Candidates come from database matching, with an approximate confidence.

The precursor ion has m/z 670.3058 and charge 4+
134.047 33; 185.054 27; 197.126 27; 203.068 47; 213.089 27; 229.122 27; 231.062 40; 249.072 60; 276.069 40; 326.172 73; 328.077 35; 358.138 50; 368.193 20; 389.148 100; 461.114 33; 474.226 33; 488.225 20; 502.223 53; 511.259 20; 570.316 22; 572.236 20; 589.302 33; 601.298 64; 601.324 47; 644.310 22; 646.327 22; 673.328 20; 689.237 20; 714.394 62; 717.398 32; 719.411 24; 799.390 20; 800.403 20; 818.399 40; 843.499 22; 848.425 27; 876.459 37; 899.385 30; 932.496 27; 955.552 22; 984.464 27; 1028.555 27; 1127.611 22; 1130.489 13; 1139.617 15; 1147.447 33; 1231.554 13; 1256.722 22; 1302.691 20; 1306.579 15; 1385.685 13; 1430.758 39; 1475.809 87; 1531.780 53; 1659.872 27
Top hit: C[Carbamidomethyl]DLLVLKPEAYQTPVELDDDDDD (0.99)
Modifications: carbamidomethylation on C1
Chemical formula: C114H176N26O46S
Explained intensity: 41%
Backbone bonds with an ion: 11 of 22
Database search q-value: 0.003
Matched peaks: y1+ (134.047), y2-H2O+ (231.062), y2+ (249.072), b2+ (276.069), int PVE (326.172), b3+ (389.148), y4-H2O+ (461.114), b4+ (502.223), b10++ (570.316), b5+ (601.298), b6+ (714.394), b10+ (1139.617), y10+ (1147.447), b11+ (1302.691), b12+ (1430.758), b13+ (1531.780)

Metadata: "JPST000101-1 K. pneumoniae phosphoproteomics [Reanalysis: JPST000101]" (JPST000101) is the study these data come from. Origin (species): Klebsiella pneumoniae. Experimental condition: extract: phosphopeptide enrichment. Peptides were produced with trypsin as the protease. The data come from TripleTOF 5600.